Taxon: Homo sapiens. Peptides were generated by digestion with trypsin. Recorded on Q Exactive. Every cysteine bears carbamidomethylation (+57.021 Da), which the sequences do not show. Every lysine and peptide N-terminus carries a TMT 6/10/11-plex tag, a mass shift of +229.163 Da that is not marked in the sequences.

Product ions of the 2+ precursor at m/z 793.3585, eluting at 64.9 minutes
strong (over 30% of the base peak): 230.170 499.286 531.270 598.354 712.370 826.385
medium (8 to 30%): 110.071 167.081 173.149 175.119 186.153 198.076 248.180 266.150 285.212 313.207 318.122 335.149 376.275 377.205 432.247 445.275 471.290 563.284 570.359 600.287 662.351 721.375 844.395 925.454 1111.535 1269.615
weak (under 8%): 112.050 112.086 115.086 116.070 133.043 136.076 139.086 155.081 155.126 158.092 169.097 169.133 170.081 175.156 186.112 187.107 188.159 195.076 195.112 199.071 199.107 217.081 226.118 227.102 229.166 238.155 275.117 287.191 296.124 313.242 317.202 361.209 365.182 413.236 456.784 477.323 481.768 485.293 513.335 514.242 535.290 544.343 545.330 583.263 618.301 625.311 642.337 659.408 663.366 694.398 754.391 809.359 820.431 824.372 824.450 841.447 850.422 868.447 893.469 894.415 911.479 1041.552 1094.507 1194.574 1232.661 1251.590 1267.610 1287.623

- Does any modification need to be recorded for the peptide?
  Yes. Mods: oxidation on M1 and phosphorylation on S6.

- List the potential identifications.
  M(ox)WVPES(ph)PVCR [0.99]

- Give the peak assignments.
  112.086 imm. R-NH3
133.043 imm. C(cam)
158.092 y1-NH3
175.119 y1
230.170 whole tag
318.122 y2-NH3
335.149 y2
377.205 b1
499.286 b2-CH4SO
514.242 y4-NH3
531.270 y4
535.290 a2
563.284 b2
598.354 b3-CH4SO
600.287 y5-H3PO4
662.351 b3
824.450 b5-CH4SO
826.385 y7-H3PO4
925.454 y8-H3PO4
1111.535 y9-H3PO4

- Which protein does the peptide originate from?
  Junctional cadherin 5-associated protein (JCAD, Q9P266), residues 896 to 905.

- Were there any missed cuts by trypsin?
  The peptide contains none.